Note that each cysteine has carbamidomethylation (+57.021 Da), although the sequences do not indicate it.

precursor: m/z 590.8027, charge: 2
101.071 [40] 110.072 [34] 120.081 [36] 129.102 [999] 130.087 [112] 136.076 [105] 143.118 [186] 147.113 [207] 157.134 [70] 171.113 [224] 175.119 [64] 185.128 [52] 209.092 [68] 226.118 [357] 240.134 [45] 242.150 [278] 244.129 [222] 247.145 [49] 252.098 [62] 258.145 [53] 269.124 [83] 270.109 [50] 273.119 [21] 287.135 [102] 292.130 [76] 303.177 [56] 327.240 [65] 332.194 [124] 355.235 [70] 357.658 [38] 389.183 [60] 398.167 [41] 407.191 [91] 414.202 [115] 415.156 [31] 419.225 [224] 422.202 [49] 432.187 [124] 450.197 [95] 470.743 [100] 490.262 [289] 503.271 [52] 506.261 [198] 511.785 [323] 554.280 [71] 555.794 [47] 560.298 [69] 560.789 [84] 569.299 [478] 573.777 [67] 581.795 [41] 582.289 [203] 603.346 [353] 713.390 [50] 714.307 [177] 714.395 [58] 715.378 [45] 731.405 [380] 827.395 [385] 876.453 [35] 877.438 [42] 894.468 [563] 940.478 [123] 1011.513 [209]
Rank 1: [Carbamyl]-DKYQLASGQK
Probability: 99%
Modifications: carbamylation on the N-terminus
Error: +2.1 ppm
Bond coverage: 8 of 9
Species: Homo sapiens
Neutral mass: 1179.591 Da
Stretches of unproven order: G8-Q9
What each peak is:
101.071 [40][immonium Q] 110.072 [34][n/a] 120.081 [36][n/a] 129.102 [999][y1-H2O+] 130.087 [112][y1-NH3+] 136.076 [105][immonium Y] 143.118 [186][n/a] 147.113 [207][y1+] 157.134 [70][n/a] 171.113 [224][n/a] 175.119 [64][n/a] 185.128 [52][n/a] 209.092 [68][n/a] 226.118 [357][n/a] 240.134 [45][n/a] 242.150 [278][n/a] 244.129 [222][n/a] 247.145 [49][n/a] 252.098 [62][n/a] 258.145 [53][y2-NH3+] 269.124 [83][b2-H2O+] 270.109 [50][b2-NH3+] 273.119 [21][int. SGQ] 287.135 [102][b2+] 292.130 [76][n/a] 303.177 [56][n/a] 327.240 [65][n/a] 332.194 [124][y3+] 355.235 [70][n/a] 357.658 [38][n/a] 389.183 [60][n/a] 398.167 [41][n/a] 407.191 [91][n/a] 414.202 [115][n/a] 415.156 [31][n/a] 419.225 [224][y4+] 422.202 [49][a3+] 432.187 [124][b3-H2O+] 450.197 [95][b3+] 470.743 [100][n/a] 490.262 [289][y5+] 503.271 [52][y9-NH3++] 506.261 [198][n/a] 511.785 [323][y9++] 554.280 [71][n/a] 555.794 [47][n/a] 560.298 [69][n/a] 560.789 [84][n/a] 569.299 [478][n/a] 573.777 [67][n/a] 581.795 [41][precursor-H2O++] 582.289 [203][precursor-NH3++] 603.346 [353][y6+] 713.390 [50][y7-H2O+] 714.307 [177][n/a] 714.395 [58][n/a] 715.378 [45][n/a] 731.405 [380][y7+] 827.395 [385][n/a] 876.453 [35][y8-H2O+] 877.438 [42][y8-NH3+] 894.468 [563][y8+] 940.478 [123][n/a] 1011.513 [209][n/a]

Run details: Material from Homo sapiens was analysed. The sample: strain: HEK293T; medium: DMEM with 10% fetal calf serum and 2 mM glutamine; method: Q Exactive, HCD, label-free. Peptides were generated by digestion with trypsin. Fragmentation by HCD.